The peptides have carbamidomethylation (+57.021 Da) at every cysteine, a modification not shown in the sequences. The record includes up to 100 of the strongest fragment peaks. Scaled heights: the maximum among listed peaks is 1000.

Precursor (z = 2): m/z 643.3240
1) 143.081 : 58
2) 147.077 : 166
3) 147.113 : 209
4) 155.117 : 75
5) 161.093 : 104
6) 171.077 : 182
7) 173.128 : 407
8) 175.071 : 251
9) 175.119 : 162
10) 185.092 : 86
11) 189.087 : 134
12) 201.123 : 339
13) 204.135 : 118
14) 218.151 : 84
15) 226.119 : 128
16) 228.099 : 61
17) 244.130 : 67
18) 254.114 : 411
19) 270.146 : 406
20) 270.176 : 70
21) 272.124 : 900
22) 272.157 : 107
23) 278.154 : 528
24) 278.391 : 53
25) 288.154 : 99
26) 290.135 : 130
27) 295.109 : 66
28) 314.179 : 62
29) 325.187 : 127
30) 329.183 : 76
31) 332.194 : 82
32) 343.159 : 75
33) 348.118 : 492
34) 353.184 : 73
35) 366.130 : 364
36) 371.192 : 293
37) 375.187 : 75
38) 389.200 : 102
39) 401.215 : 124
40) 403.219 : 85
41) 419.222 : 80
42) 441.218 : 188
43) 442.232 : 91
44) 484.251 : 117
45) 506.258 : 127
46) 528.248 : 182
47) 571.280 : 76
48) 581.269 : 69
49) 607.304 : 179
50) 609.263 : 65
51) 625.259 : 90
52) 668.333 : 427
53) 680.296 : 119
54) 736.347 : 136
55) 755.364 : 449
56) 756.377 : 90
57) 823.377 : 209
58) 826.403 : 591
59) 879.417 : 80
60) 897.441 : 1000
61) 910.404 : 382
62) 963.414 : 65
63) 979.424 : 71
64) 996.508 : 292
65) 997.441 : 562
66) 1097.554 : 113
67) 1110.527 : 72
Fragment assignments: y9 = 897.441 | b3-18 = 272.124 | y8 = 826.403 | y7 = 755.364 | y6 = 668.333 | y2-17 = 201.123 | b4-18 = 371.192 | y10 = 996.508 | y1 = 147.113 | b2-18 = 171.077 | b2 = 189.087 | b3 = 290.135 | y4 = 484.251 | y11 = 1097.554 | TVA internal = 272.157 | a2 = 161.093 | b4 = 389.200 | b5-18 = 442.232 | SP internal = 185.092 | y2 = 218.151 | y9-18 = 879.417 | y3-18 = 329.183 | y5 = 571.280 | ASPS internal = 343.159 | AA internal = 143.081
Proposed peptide: STTVAASPSHEAK
Certainty: 0.99
Modified residues: none; Mass error: +1.9 ppm; Explained intensity: 46%; Backbone bonds with an ion: 10 of 12; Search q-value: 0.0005; Species: Rattus norvegicus

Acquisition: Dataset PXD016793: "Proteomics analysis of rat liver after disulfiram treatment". The sample under study is from Rattus norvegicus. Experimental condition: strain: Sprague-Dawley; material: liver; treatment: disulfiram; dose: 100 mg/kg body weight; medium: standard diet; time: 12 weeks. Protease: trypsin. Acquired on Q Exactive with HCD.